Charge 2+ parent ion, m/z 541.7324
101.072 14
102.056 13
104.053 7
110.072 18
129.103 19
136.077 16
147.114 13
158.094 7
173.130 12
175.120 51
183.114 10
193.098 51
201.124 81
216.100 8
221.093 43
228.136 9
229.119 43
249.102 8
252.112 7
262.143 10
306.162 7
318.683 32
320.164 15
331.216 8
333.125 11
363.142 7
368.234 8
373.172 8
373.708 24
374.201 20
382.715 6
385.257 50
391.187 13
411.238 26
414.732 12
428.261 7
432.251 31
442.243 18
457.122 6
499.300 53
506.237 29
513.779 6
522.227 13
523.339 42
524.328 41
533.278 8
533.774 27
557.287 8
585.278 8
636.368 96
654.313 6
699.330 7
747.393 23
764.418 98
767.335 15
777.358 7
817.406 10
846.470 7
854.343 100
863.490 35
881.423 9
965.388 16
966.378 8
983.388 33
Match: VESMNMEDK - 0.99
PTMs: none
Elemental formula: C42H71N11O18S2
Theoretical neutral mass: 1081.4420 Da
Mass error: +7.6 ppm
Explained intensity: 26%
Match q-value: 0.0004
Source protein: Transcription termination/antitermination protein NusG (nusG, A0A8S0W1Y4)
Location: 26-34
Taxon: Acididesulfobacillus acetoxydans
Measured neutral mass: 1081.450 Da
Residues the ladder does not order: S3-N5
Fragment ions: imm E at 102.056 | imm M at 104.053 | y1-H2O at 129.103 | y1 at 147.114 | a2 at 201.124 | b2 at 229.119 | y2 at 262.143 | int SMN at 333.125 | y3-H2O at 373.172 | y3 at 391.187 | y4 at 522.227 | y7 at 854.343 | y8-H2O at 965.388 | y8 at 983.388
Another precursor seems to contribute: GYVQHNPLR, 2+, precursor 542.29. Ions: y1 at 175.120 | b2 at 221.093 | b3 at 320.164 | y3 at 385.257 | y4 at 499.300 | b5 at 585.278 | b6 at 699.330 | y6 at 764.418 | y7 at 863.490

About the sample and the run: The analysed material came from Acididesulfobacillus acetoxydans. The sample: strain: DSM 29876; material: cells; medium: anoxic basal medium with glycerol and yeast extract; time: mid-exponential phase; treatment: nitrate as electron acceptor (20 mM nitrate). Digest: trypsin. Instrument: Orbitrap Exploris 480, HCD.